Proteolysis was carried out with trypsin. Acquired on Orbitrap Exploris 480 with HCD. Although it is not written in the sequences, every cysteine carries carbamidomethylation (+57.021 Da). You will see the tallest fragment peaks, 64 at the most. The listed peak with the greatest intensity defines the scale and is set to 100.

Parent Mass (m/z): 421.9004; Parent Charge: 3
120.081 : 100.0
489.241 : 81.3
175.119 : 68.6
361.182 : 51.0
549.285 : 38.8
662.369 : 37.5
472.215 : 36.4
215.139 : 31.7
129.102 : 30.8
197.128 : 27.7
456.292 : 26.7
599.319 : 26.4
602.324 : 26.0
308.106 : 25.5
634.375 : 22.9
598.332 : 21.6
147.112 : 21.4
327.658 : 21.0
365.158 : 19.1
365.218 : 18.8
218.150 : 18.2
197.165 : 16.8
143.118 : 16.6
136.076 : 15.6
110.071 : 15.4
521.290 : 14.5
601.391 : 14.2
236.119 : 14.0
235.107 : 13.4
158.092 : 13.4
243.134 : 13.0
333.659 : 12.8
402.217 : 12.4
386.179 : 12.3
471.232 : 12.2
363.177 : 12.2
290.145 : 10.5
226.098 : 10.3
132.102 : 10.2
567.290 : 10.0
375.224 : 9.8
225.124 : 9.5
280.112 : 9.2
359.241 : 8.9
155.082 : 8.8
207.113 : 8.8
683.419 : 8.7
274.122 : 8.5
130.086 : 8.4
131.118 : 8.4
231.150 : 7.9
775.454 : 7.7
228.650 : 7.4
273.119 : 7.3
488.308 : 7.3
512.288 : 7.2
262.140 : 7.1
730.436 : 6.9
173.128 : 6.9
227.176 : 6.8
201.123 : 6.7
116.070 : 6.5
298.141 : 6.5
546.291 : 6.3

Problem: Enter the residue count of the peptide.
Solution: Length: 10 residues.

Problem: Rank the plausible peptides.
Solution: KLCFLLQADR - 99%

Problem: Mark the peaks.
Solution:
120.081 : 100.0 [Imm-F]
489.241 : 81.3 [y4]
175.119 : 68.6 [y1]
361.182 : 51.0 [y3]
549.285 : 38.8 [b4]
662.369 : 37.5 [b5]
472.215 : 36.4 [y4-NH3]
215.139 : 31.7 [?]
129.102 : 30.8 [?]
197.128 : 27.7 [?]
456.292 : 26.7 [?]
599.319 : 26.4 [?]
602.324 : 26.0 [y5]
308.106 : 25.5 [CF internal]
634.375 : 22.9 [a5]
598.332 : 21.6 [?]
147.112 : 21.4 [?]
327.658 : 21.0 [?]
365.158 : 19.1 [?]
365.218 : 18.8 [?]
218.150 : 18.2 [?]
197.165 : 16.8 [?]
143.118 : 16.6 [?]
136.076 : 15.6 [?]
110.071 : 15.4 [?]
521.290 : 14.5 [a4]
601.391 : 14.2 [?]
236.119 : 14.0 [y4-H2O(2+)]
235.107 : 13.4 [?]
158.092 : 13.4 [y1-NH3]
243.134 : 13.0 [?]
333.659 : 12.8 [?]
402.217 : 12.4 [b3]
386.179 : 12.3 [?]
471.232 : 12.2 [y4-H2O]
363.177 : 12.2 [?]
290.145 : 10.5 [y2]
226.098 : 10.3 [?]
132.102 : 10.2 [?]
567.290 : 10.0 [?]
375.224 : 9.8 [?]
225.124 : 9.5 [?]
280.112 : 9.2 [CF-CO internal]
359.241 : 8.9 [?]
155.082 : 8.8 [?]
207.113 : 8.8 [?]
683.419 : 8.7 [?]
274.122 : 8.5 [LC internal]
130.086 : 8.4 [?]
131.118 : 8.4 [?]
231.150 : 7.9 [?]
775.454 : 7.7 [b6]
228.650 : 7.4 [?]
273.119 : 7.3 [y2-NH3]
488.308 : 7.3 [?]
512.288 : 7.2 [?]
262.140 : 7.1 [?]
730.436 : 6.9 [?]
173.128 : 6.9 [?]
227.176 : 6.8 [LL internal]
201.123 : 6.7 [?]
116.070 : 6.5 [?]
298.141 : 6.5 [?]
546.291 : 6.3 [?]

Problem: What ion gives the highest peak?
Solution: What appears at m/z 120.081 is Imm-F, namely the immonium ion of phenylalanine.

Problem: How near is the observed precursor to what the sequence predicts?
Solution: Against the calculated m/z of 421.9008, the error is -0.9 ppm.

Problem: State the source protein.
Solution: Rod cGMP-specific 3',5'-cyclic phosphodiesterase subunit alpha (PDE6A, P11541), residues 84 to 93.

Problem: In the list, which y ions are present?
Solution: y1, y2, y3, y4 and y5.